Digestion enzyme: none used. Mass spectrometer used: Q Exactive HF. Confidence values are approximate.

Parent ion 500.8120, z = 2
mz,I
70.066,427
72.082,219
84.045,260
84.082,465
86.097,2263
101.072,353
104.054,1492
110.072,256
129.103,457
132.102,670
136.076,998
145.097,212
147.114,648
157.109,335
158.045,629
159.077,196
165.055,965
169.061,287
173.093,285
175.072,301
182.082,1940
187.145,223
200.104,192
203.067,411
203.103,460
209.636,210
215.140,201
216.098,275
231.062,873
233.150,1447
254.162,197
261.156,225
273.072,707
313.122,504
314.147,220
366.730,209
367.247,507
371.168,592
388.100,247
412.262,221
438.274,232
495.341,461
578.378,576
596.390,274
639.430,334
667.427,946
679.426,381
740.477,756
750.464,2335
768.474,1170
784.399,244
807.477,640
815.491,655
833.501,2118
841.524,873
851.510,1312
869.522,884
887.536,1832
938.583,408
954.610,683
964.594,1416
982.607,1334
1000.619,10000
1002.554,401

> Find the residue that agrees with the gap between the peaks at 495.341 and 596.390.
The gap is 101.049, which matches threonine (T), residue mass 101.048.

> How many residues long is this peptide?
It has 9 residues.

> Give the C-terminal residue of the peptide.
Leucine or isoleucine, i.e. L/I.

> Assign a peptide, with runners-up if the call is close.
1) RPIKTATTL - very high

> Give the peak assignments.
70.066 → P immonium
84.082 → K-NH3 immonium
86.097 → L/I immonium
132.102 → y1
215.140 → y2-H2O
233.150 → y2
254.162 → b2
367.247 → b3
495.341 → b4
578.378 → b5-H2O
596.390 → b5
639.430 → a6
667.427 → b6
740.477 → a7
750.464 → b7-H2O
768.474 → b7
841.524 → a8
851.510 → b8-H2O
869.522 → b8
1000.619 → precursor